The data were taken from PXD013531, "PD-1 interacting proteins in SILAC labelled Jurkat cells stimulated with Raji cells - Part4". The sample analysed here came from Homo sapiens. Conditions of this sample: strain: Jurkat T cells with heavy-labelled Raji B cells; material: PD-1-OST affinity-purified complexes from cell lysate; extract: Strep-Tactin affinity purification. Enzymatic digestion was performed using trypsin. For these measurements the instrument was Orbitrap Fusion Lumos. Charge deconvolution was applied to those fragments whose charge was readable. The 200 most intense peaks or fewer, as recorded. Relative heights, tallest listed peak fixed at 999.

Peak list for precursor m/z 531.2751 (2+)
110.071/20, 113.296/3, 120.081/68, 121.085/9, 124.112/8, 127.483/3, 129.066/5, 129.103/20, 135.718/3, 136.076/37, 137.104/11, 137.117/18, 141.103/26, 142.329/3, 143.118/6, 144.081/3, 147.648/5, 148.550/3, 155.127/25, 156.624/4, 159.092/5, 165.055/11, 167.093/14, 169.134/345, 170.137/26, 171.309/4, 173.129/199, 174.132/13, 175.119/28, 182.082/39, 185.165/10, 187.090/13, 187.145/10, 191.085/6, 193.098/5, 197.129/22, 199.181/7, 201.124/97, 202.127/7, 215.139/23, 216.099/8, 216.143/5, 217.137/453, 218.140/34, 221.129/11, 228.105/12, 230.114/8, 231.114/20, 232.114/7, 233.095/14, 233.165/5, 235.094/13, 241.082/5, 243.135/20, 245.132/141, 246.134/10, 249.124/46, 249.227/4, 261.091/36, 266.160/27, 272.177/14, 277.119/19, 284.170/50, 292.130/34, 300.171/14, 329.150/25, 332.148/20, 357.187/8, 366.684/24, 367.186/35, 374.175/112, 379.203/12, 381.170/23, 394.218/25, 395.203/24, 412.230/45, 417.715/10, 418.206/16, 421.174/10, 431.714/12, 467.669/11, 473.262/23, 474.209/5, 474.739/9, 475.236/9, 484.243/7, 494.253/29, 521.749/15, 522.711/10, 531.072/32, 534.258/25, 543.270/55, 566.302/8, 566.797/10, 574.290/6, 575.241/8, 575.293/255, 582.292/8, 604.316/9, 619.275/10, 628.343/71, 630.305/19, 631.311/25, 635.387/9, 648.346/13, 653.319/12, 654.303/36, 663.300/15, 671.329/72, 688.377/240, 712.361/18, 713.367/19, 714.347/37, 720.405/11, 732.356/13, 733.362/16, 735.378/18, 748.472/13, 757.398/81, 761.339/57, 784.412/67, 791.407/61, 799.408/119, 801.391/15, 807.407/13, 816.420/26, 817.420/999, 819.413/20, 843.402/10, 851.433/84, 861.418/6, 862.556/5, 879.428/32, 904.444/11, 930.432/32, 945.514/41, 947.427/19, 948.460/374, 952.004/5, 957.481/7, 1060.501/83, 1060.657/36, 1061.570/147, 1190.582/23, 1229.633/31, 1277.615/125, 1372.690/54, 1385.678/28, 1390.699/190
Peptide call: LMEIYQEK[+8.0142]
Posterior probability: 99%
Calculated monoisotopic mass: 1060.5354 Da
Mass error: +0.2 ppm
Matched intensity: 48%
Protein's organism: Homo sapiens
Order taken from the database: none
Annotation: 136.08 [immonium Y]; 137.12 [y1-H2O]; 155.13 [y1]; 215.14 [EI-CO internal]; 216.14 [EI-CO internal isotope]; 217.14 [a2]; 218.14 [a2 isotope]; 233.10 [ME-CO internal]; 243.14 [EI internal]; 245.13 [b2]; 246.13 [b2 isotope]; 261.09 [ME internal]; 266.16 [y2-H2O]; 284.17 [y2]; 292.13 [YQ internal]; 374.18 [b3]; 394.22 [y3-H2O]; 395.20 [y3-NH3]; 412.23 [y3]; 421.17 [YQE internal]; 474.74 [y7 2+]; 475.24 [y7 2+ isotope]; 534.26 [EIYQ internal]; 575.29 [y4]; 688.38 [y5]; 799.41 [y6-H2O]; 817.42 [y6]; 948.46 [y7]